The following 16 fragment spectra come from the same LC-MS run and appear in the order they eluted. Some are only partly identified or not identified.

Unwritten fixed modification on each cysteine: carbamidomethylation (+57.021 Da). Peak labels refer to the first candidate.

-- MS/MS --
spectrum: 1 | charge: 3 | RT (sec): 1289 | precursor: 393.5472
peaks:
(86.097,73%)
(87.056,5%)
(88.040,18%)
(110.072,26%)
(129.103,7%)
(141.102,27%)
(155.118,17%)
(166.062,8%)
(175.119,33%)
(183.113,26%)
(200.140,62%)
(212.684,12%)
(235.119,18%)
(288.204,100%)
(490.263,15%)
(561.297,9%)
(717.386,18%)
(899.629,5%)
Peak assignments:
mz,ion
86.097,immonium L/I
87.056,a1
88.040,immonium D
110.072,immonium H
175.119,y1
200.140,a2
235.119,internal PH
288.204,y2
490.263,y4
561.297,y5
717.386,y7
Match: NLPHGVASDIR (confidence 99%)
Elemental formula: C50H83N17O16
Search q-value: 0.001

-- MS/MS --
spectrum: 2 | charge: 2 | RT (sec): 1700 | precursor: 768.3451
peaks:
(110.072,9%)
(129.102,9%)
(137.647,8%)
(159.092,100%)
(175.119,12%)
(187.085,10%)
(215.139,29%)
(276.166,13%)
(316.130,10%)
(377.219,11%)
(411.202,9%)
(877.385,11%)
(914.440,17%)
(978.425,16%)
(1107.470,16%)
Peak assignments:
mz,ion
110.072,immonium H
159.092,immonium W
175.119,y1
215.139,a2
276.166,y2
316.130,internal WE
377.219,y3
411.202,b3-H2O
877.385,y7
978.425,y8
1107.470,y9
Match: ELWETTM(+15.99)DHTTR (confidence 99%)
Elemental formula: C64H98N18O24S
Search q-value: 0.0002

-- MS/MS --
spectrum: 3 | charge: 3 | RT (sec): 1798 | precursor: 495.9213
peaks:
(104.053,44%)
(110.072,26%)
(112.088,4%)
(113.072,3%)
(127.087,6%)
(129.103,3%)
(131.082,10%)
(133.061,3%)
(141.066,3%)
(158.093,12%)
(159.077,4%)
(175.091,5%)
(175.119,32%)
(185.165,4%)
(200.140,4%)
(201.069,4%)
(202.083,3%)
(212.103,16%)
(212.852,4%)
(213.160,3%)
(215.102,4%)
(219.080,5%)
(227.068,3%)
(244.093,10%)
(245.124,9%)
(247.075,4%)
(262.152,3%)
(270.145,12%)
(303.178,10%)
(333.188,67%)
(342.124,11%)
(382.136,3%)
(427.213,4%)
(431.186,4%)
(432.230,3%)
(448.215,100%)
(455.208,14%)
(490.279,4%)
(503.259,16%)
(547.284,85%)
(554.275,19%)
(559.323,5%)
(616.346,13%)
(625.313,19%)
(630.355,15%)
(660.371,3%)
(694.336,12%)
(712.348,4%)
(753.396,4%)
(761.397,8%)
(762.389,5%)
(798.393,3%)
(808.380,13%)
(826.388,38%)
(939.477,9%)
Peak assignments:
mz,ion
104.053,immonium M
110.072,immonium H
112.088,immonium R-NH3
131.082,internal AS-CO
141.066,b2-CH4SO
158.093,y1-NH3
159.077,internal AS
175.119,y1
185.165,internal LV-CO
202.083,internal SN
213.160,internal LV
215.102,internal VD
245.124,y2-NH3
262.152,y2
333.188,y3
342.124,b3
427.213,a4
431.186,y4-NH3
448.215,y4
455.208,b4
490.279,b5-CH4SO
547.284,y5
554.275,b5
625.313,b6
660.371,y6
694.336,b7-H2O
712.348,b7
762.389,b8-CH4SO
798.393,a8
808.380,b8-H2O
826.388,b8
939.477,b9
Match: M(+15.99)GHLVASNIVDASR (confidence 99%)
Elemental formula: C61H104N20O21S
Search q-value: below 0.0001

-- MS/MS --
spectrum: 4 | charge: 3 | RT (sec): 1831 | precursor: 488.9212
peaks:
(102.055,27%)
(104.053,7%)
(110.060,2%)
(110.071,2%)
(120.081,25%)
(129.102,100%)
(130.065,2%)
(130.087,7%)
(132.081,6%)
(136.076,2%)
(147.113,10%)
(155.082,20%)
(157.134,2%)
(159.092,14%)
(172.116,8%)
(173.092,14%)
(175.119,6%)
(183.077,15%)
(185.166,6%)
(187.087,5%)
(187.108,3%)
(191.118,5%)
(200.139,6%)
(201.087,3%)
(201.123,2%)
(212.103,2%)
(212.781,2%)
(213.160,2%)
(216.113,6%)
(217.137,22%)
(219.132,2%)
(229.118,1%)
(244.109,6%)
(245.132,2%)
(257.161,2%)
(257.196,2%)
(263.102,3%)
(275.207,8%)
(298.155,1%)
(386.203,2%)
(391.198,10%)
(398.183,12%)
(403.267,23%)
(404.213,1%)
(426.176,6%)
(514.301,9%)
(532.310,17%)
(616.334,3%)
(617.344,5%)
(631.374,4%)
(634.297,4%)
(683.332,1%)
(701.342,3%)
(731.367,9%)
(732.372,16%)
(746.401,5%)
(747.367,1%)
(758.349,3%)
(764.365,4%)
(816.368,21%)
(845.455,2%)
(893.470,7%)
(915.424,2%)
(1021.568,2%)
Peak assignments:
mz,ion
102.055,a1
120.081,immonium F
129.102,y1-H2O
130.087,y1-NH3
147.113,y1
159.092,immonium W
173.092,a2
183.077,b2-H2O
200.139,internal AK
201.087,b2
201.123,internal VE-CO
216.113,internal GW-CO
229.118,internal VE
244.109,internal GW
257.161,internal GAK
257.196,y2-H2O
263.102,internal FD
275.207,y2
386.203,internal EGAK
391.198,internal KFD
403.267,y4
426.176,b4-H2O
514.301,y5-H2O
532.310,y5
631.374,y6
701.342,b6-H2O
746.401,y7
816.368,b7-H2O
893.470,y8
1021.568,y9
Match: EAGWKFDVEGAKK (confidence 99%)
Elemental formula: C67H101N17O20
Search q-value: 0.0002

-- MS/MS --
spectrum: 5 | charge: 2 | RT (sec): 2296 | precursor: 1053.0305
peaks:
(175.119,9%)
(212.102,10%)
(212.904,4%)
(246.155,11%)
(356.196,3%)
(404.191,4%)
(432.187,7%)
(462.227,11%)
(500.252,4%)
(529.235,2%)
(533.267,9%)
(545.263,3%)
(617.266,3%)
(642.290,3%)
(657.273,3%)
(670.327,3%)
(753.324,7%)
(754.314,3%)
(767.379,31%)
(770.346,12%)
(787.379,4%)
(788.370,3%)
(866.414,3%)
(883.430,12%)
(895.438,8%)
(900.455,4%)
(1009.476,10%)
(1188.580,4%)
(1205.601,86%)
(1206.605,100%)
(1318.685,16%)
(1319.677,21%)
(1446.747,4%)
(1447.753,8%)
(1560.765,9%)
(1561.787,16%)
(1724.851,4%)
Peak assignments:
mz,ion
175.119,y1
212.102,internal PN
246.155,y2
432.187,internal GPNY
462.227,y4
533.267,y5
617.266,internal PNYNQ
642.290,b6-NH3
670.327,y6
767.379,y7
770.346,b7-NH3
787.379,b7
883.430,b8-NH3
895.438,y8
900.455,b8
1009.476,y9
1188.580,y11-NH3
1205.601,y11
1206.605,y11 iso1
1318.685,y12
1319.677,y12 iso1
1446.747,y13
Match: IGPNYNQLPVNQPHASEAR (confidence 99%)
Elemental formula: C91H141N29O29
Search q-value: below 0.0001

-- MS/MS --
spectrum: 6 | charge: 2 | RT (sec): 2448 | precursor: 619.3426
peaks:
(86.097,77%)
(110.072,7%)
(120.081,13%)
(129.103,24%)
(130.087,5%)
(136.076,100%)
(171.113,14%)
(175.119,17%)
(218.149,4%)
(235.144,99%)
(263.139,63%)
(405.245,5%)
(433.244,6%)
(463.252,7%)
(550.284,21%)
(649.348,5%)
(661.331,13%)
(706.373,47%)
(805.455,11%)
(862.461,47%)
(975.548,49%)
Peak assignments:
mz,ion
86.097,immonium L/I
129.103,y1-H2O
130.087,y1-NH3
136.076,immonium Y
171.113,internal IG
218.149,y2
235.144,a2
263.139,b2
433.244,b4
463.252,y5
550.284,y6
649.348,y7
706.373,y8
862.461,y10
975.548,y11
Match: YVIGVGVSGSTAK (confidence 99%)
Elemental formula: C55H92N14O18
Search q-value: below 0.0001

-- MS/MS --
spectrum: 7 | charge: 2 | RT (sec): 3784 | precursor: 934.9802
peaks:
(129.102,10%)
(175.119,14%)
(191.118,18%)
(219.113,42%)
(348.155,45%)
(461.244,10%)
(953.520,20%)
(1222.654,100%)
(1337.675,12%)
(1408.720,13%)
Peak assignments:
mz,ion
175.119,y1
191.118,a2
219.113,b2
348.155,b3
461.244,b4
953.520,y8
1222.654,y11
1337.675,y12
1408.720,y13
Match: FAELADPTAHVSNVLER (confidence 90%)
Elemental formula: C82H129N23O27
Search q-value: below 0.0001

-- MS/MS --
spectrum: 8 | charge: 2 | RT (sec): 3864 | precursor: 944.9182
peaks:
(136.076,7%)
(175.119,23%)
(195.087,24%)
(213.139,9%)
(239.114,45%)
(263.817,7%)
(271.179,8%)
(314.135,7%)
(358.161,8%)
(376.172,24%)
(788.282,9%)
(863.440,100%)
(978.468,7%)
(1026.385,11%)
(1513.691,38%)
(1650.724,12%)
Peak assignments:
mz,ion
136.076,immonium Y
175.119,y1
195.087,internal HG
239.114,b2
271.179,y2-NH3
358.161,b3-H2O
376.172,b3
863.440,y6
978.468,y7
1026.385,b9
1650.724,y13
Match: THHGDTFDDPYEWLR (confidence 90%)
Elemental formula: C85H113N23O27
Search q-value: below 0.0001

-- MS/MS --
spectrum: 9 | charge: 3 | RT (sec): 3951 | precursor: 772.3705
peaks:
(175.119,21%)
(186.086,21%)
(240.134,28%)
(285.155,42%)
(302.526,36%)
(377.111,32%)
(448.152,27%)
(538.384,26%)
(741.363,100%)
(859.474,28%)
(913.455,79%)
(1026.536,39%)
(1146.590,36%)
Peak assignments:
mz,ion
175.119,y1
377.111,b3
448.152,b4
741.363,y7
913.455,y9
1026.536,y10
Match: NDM(+15.99)ALLEDEELITAPHTSSGR (confidence 90%)
Elemental formula: C95H155N27O38S
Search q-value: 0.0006

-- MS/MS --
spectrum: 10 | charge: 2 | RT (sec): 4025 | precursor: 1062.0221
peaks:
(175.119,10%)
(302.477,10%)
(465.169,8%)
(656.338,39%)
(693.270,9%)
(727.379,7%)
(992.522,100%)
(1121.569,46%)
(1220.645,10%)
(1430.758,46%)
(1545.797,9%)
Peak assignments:
mz,ion
175.119,y1
465.169,b4
656.338,y6
693.270,b6
727.379,y7
992.522,y10
1121.569,y11
1220.645,y12
1430.758,y14
1545.797,y15
Match: TTDM(+15.99)IDPLVEPPAAPPTADR (confidence 90%)
Elemental formula: C91H147N23O33S
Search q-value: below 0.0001

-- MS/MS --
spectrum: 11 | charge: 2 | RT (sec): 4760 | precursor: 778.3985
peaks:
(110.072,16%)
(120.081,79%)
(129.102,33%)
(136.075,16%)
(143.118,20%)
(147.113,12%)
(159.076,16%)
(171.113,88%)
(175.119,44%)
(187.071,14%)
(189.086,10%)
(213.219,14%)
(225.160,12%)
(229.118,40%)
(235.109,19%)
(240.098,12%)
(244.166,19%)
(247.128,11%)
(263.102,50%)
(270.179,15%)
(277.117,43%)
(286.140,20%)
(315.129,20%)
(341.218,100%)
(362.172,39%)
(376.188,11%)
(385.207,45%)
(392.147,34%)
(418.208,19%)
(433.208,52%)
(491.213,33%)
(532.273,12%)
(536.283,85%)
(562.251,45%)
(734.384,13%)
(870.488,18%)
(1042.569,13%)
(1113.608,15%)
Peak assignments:
mz,ion
120.081,immonium F
129.102,y1-H2O
147.113,y1
159.076,a2
187.071,b2
244.166,y2
315.129,b3
341.218,y3
870.488,y7
1042.569,y9
1113.608,y10
Match: DAQQATAPFVWPPK (confidence 99%)
Elemental formula: C73H106N18O20
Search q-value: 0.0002

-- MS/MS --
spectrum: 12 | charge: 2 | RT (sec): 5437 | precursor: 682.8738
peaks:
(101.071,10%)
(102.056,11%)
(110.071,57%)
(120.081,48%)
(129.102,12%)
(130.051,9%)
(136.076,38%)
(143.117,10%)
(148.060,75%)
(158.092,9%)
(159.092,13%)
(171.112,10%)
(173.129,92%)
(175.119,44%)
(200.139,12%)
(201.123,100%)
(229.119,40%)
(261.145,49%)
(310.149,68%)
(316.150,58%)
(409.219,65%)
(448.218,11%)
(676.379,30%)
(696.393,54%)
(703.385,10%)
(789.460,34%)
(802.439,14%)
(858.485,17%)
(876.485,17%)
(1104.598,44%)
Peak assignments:
mz,ion
102.056,immonium E
110.071,immonium H
130.051,y1-H2O
143.117,internal GL-CO
148.060,y1
171.112,internal GL
173.129,internal LS-CO
201.123,internal LS
229.119,internal LD
261.145,y2
310.149,b3
316.150,internal SLD
409.219,b4
676.379,b7
789.460,b8
858.485,b9-H2O
876.485,b9
1104.598,b11
Match: TAHVPGLLSLDLE (confidence 99%)
Elemental formula: C61H101N15O20
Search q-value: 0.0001

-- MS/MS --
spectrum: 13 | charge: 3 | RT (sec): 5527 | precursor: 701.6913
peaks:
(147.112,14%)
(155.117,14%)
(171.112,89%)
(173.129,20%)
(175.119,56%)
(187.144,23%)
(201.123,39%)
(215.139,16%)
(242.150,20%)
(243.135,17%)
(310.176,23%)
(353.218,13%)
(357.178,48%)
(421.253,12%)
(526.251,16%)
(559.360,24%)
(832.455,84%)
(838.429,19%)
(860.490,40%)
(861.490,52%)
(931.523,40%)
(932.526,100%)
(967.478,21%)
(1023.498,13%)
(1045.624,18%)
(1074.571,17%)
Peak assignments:
mz,ion
147.112,y1
310.176,y2
353.218,b3
526.251,y4
838.429,y7
967.478,y8
Match: (-17.03)-QKIIDQANELEAQITDYK (confidence 90%)
Elemental formula: C92H147N23O33
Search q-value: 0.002

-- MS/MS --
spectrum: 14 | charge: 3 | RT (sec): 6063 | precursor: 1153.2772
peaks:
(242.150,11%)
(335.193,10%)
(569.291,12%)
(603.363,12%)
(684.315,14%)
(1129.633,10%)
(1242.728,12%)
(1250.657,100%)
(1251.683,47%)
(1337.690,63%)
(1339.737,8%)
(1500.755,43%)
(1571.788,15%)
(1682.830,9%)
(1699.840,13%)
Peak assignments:
mz,ion
242.150,internal IQ
335.193,y3
569.291,y5
603.363,b6
684.315,y6
1129.633,b12
1242.728,b13
1250.657,y12
1337.690,y13
1339.737,b14-NH3
1500.755,y14
1571.788,y15
1682.830,y16-NH3
1699.840,y16
Match: AALPHLPAGSTIINTTSIQAYSPSGILVDYASTK (confidence 90%)
Elemental formula: C155H249N39O50
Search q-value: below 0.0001

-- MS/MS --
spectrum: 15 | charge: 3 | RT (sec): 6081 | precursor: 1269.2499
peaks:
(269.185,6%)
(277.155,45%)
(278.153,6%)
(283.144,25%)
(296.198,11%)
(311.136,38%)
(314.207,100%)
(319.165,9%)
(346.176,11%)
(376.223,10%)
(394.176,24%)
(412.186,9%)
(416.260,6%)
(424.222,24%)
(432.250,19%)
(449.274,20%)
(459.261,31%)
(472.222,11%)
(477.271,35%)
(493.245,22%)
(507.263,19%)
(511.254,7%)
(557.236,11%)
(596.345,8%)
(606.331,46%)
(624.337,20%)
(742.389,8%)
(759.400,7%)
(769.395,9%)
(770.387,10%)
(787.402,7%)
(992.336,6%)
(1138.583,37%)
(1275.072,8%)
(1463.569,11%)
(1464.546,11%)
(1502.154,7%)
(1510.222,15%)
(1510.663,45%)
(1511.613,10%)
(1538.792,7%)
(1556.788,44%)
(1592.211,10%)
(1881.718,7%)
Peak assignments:
mz,ion
277.155,internal LY
283.144,internal YF-CO
296.198,b3-H2O
311.136,internal YF
314.207,b3
376.223,internal VLY
424.222,internal LYF
449.274,a4
459.261,b4-H2O
472.222,internal PAAMT
477.271,b4
596.345,a5
606.331,b5-H2O
624.337,b5
769.395,b6-H2O
770.387,y14-NH3(2+)
787.402,b6
1138.583,y11
1556.788,y14
Match: TVLYFYPAAMTPGCTTEACDFRDSISSLQGAGYR (confidence 60%)

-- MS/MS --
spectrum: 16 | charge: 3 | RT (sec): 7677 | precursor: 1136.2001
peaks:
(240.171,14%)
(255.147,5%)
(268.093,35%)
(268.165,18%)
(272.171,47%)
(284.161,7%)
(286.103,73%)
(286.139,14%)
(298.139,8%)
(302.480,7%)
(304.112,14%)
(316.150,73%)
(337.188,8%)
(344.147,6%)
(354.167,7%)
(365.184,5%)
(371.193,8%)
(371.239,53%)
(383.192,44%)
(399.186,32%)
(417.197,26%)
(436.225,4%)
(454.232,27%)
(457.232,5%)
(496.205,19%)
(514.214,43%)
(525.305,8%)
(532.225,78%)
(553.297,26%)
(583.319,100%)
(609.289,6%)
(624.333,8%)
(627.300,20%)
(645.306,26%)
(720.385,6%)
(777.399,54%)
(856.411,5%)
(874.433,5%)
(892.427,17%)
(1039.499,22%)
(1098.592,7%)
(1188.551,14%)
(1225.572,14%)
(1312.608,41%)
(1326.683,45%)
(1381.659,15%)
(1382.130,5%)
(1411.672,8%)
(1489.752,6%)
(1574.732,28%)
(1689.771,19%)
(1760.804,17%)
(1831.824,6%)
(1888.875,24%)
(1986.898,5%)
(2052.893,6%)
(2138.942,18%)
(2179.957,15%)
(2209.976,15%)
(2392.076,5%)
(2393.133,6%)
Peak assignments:
mz,ion
255.147,y2-NH3
268.165,internal IPG
272.171,y2
286.103,b3-H2O
286.139,internal GID
298.139,internal SLD-H2O
304.112,b3
316.150,internal SLD
371.239,y3
383.192,internal DIPG
399.186,b4-H2O
417.197,b4
454.232,internal PGIDA
514.214,b5-H2O
532.225,b5
553.297,internal PGIDAV
583.319,y5
627.300,b6-H2O
645.306,b6
720.385,y6
777.399,y7
892.427,y8
1039.499,y9
1225.572,y10
1312.608,y11
1381.659,y26(2+)
1411.672,y12
1574.732,y13
1689.771,y14
1760.804,y15
1831.824,y16
1888.875,y17
2138.942,y19
2209.976,y20
Match: DTSLDIPGIDAVASYGAADYVSWFDGHPDVPR (confidence 50%) or DTSLDLPGIDAVASYGAADYVSWFDGHPDVPR (confidence 50%)
I/L variants: identical fragment masses.

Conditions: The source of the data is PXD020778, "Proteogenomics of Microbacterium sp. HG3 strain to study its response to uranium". Species: Microbacterium sp. Sample conditions: strain: HG3. Proteolysis was carried out with trypsin. Spectra were acquired on Q Exactive HF.